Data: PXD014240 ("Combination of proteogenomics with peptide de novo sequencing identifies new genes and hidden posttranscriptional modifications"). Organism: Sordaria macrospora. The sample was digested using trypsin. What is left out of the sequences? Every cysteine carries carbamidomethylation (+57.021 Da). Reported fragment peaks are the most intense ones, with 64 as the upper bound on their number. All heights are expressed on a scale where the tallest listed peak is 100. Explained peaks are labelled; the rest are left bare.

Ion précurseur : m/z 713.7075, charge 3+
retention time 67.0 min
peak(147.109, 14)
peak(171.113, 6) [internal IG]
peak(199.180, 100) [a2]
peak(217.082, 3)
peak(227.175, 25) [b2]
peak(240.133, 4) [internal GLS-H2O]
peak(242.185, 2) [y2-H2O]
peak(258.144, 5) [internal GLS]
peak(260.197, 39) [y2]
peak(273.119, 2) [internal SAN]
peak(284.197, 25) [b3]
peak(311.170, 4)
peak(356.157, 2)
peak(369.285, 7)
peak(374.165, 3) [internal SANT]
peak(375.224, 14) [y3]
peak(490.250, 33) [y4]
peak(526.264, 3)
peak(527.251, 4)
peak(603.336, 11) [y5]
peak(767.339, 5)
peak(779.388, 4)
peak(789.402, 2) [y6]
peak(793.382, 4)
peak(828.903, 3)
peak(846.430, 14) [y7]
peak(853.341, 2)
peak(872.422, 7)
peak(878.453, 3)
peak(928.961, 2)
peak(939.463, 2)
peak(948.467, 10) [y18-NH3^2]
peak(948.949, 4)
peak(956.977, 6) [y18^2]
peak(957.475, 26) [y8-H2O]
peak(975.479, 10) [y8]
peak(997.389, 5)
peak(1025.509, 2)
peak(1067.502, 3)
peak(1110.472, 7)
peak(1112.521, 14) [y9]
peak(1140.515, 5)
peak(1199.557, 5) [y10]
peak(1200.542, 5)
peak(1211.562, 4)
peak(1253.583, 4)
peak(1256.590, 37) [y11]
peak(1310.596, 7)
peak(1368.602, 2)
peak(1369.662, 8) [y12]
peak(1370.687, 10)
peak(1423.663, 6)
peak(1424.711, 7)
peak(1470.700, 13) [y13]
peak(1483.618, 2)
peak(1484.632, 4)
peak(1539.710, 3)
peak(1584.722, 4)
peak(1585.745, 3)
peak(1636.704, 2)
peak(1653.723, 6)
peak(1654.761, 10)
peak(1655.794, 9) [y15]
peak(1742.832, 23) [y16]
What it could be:
- LIGLSANTLGSHEGWIN[Deamidated]DIK, probability 0.99
Modified residues: deamidation on N17; Chemical formula: C95H151N25O31; Precursor error: -0.1 ppm; Matched intensity: 72%; Protein: Thioredoxin domain-containing protein (SMACR_07435, A0A8S8ZLW2); Measured neutral mass: 2138.101 Da; Order not fixed by the main ion series: A6-N7, I19-K20